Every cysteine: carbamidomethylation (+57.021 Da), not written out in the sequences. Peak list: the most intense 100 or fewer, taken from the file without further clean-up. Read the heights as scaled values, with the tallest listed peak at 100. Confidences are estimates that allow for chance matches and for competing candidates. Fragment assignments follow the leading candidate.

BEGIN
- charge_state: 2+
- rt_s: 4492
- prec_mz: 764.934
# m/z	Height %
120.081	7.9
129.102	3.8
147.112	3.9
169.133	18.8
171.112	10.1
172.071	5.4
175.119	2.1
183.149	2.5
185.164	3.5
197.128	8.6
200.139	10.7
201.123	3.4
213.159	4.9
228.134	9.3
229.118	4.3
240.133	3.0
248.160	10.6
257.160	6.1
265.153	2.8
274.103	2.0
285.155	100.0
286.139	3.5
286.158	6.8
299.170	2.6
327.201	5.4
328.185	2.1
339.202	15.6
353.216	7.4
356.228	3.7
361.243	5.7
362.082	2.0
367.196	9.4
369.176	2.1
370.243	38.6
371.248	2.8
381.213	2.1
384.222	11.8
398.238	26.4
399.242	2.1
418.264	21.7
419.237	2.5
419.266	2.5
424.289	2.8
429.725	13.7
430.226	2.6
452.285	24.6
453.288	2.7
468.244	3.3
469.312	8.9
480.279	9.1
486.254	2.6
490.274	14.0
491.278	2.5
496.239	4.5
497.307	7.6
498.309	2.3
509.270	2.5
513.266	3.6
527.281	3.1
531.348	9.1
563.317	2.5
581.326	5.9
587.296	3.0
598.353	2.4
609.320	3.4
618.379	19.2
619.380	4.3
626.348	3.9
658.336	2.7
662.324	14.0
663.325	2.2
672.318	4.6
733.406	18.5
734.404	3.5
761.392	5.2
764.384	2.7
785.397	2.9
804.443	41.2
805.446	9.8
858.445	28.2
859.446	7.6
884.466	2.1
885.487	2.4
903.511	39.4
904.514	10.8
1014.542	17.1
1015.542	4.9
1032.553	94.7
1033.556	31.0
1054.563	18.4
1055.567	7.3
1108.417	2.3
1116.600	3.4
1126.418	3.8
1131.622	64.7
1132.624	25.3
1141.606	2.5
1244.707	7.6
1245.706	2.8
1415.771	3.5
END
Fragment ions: y1 +K at 147.11, y2 +T at 248.16, y3 +L at 361.24, y4 +G at 418.26, y5 +L at 531.35, y6 +S at 618.38, y7 +D at 733.41, y8 +A at 804.44, y9 +V at 903.51, y10 +E at 1032.55, y11 +V at 1131.62, y12 +I at 1244.71, y14 +GN at 1415.77, b2 +LG at 171.11, b3 +N at 285.16, b4 +I at 398.24, b5 +V at 497.31, b6 +E at 626.35, y1-H2O at 129.10, y10-H2O at 1014.54, b4-NH3 at 381.21, b5-NH3 at 480.28, b6-NH3 at 609.32, a3 at 257.16, a4 at 370.24, a5 at 469.31, a6 at 598.35, GN internal at 172.07, IV-CO internal at 185.16, NI-CO internal at 200.14, SL internal at 201.12, IV internal at 213.16, NI internal at 228.13, VE internal at 229.12, ADS internal at 274.10, VAD internal at 286.14, NIV internal at 327.20, VEV internal at 328.19, GNIV internal at 384.22, b3 13C at 286.16, a4 13C at 371.25, b4 13C at 399.24, y4 13C at 419.27, b5 13C at 498.31, y6 13C at 619.38, y7 13C at 734.40, y8 13C at 805.45, y9 13C at 904.51, y10-H2O 13C at 1015.54, y10 13C at 1033.56, y11 13C at 1132.62, y12 13C at 1245.71
Best hit: LGNIVEVADSLGLTK [confident, 99%]
Mods: none; Elemental formula: C67H117N17O23; Matched intensity: 72%; Cleavages seen: 14 of 14; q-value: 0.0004; From protein: LOW QUALITY PROTEIN: transforming growth factor-beta-induced protein ig-h3-like (LOC116308386, A0A6P8JA81); Neutral mass: 1527.853 Da; Order taken from the database: none

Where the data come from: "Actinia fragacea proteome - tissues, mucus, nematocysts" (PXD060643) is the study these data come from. organism=Actinia fragacea. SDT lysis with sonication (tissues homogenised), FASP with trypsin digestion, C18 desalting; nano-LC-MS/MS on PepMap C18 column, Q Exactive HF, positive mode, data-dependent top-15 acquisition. Experimental condition: material: nematocysts; extract: SDT buffer protein extract, trypsin digest. Protein cleavage by trypsin. Which instrument? Q Exactive HF.